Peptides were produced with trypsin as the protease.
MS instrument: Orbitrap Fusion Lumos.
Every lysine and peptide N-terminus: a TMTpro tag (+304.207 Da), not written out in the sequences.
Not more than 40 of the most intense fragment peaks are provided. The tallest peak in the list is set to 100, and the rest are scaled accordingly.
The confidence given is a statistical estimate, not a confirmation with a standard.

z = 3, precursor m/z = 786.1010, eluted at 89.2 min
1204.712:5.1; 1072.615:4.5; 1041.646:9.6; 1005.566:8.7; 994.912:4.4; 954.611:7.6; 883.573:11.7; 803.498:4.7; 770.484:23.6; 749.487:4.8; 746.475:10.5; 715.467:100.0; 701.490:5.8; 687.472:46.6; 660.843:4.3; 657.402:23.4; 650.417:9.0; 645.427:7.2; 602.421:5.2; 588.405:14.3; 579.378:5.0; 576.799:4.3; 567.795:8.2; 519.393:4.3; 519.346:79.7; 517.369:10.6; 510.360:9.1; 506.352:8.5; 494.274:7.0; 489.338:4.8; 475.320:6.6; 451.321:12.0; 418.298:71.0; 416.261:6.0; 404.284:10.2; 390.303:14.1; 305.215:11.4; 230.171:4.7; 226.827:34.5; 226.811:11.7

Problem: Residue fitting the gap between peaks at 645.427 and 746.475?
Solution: Taking the difference yields 101.048, in agreement with threonine (T), residue mass 101.048.

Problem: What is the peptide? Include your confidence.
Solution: VIAGTGSDM[Oxidation]YSAIIGAIGALR, high

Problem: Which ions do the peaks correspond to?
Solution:
305.22: whole tag
404.28: b1
416.26: y4
517.37: b2
588.41: b3
645.43: b4
657.40: y7
746.48: b5
770.48: y8
803.50: b6
883.57: y9
954.61: y10
1005.57: b8
1041.65: y11
1204.71: y12

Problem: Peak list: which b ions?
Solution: b1, b2, b3, b4, b5, b6 and b8.

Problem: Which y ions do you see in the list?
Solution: y4, y7, y8, y9, y10, y11 and y12.

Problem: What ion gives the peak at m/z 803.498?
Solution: The peak at m/z 803.498 comes from b6, that is, the first 6 residues (VIAGTG), charge 1+.

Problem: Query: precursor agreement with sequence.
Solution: The expected m/z is 786.1004, making the error +0.8 ppm.